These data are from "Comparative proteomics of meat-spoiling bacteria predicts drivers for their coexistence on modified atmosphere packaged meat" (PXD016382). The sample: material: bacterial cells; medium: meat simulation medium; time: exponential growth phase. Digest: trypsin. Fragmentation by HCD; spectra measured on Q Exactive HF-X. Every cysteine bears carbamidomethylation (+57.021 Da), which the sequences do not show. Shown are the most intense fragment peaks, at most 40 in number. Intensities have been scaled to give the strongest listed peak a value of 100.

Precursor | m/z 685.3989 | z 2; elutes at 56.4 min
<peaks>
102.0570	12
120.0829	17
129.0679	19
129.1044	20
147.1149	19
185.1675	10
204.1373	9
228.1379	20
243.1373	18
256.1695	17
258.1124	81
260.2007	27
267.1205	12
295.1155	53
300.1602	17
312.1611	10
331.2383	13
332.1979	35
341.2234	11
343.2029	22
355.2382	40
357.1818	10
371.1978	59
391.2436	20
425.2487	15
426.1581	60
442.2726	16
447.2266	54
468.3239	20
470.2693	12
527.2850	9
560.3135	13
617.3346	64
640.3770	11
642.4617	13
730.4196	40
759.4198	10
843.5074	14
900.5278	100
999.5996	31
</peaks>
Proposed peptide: AGELVGLIGLN(deam)GAGK
Probability: 99%
Mods: deamidation on N11
Elemental formula: C60H104N16O20
Theoretical neutral mass: 1368.7613 Da
Precursor mass error: +16.0 ppm
Backbone bonds with an ion: 12 of 14
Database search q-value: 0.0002
Precursor neutral mass: 1368.783 Da
Residues the ladder does not order: A1-G2, G12-A13
Labelled peaks:
- 102.0570: imm(E)
- 129.0679: b_2
- 129.1044: y_1-H2O
- 147.1149: y_1
- 204.1373: y_2
- 243.1373: int(EL)
- 258.1124: b_3
- 300.1602: int(GEL)
- 332.1979: y_4
- 341.2234: int(GLIG)
- 343.2029: a_4
- 357.1818: int(LN(deam)GA)
- 371.1978: b_4
- 442.2726: a_5
- 447.2266: y_5
- 470.2693: b_5
- 527.2850: b_6
- 560.3135: y_6
- 617.3346: y_7
- 640.3770: b_7
- 730.4196: y_8
- 843.5074: y_9
- 900.5278: y_10
- 999.5996: y_11